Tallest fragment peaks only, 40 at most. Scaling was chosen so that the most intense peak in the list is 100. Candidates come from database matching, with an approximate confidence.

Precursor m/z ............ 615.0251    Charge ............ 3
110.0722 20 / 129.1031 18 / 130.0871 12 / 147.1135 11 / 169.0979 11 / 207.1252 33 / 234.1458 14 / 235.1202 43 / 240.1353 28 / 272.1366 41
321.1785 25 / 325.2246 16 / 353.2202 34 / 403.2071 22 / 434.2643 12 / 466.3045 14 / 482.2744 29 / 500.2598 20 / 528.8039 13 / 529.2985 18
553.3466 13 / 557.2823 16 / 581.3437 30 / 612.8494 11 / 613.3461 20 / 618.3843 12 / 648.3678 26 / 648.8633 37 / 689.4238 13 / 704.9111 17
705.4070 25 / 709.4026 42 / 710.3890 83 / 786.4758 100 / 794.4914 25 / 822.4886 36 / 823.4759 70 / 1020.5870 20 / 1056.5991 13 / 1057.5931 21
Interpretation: RDPLVQLPHPAALISSK via the M+1 peak - 90%
Monoisotopic mass: 1841.0523 Da
Bond coverage: 13 of 16
From protein: TBC1 domain family member 25 (TBC1D25, Q3MII6)
Position in protein: 521-537
Neutral mass: 1842.053 Da (M+1 peak)
Order taken from the database: R1-D2, P3-L4, P8-H9
Annotation: y1 at 147.11; y2 at 234.15; y3 at 321.18; y4 at 434.26; y6 at 618.38; y7 at 689.42; y8 at 786.48; y10 at 1020.59; b2 at 272.14; b4 at 482.27; b5 at 581.34; b6 at 709.40; b7 at 822.49; b9 at 1056.60; b9^2+ at 528.80; b11^2+ at 612.85; b12^2+ at 648.37; b13^2+ at 704.91; y1-H2O at 129.10; y1-NH3 at 130.09; a5 at 553.35; a7 at 794.49; internal-PA at 169.10; internal-PH-CO at 207.13; internal-PH at 235.12; internal-PAA at 240.14; internal-PAAL at 353.22; internal-PAALI at 466.30; immonium H at 110.07; b11^2+ isotope at 613.35; b13^2+ isotope at 705.41; b9 isotope at 1057.59

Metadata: Sample from Homo sapiens. Protein digestion was performed with trypsin. The peptide ions were fragmented by HCD.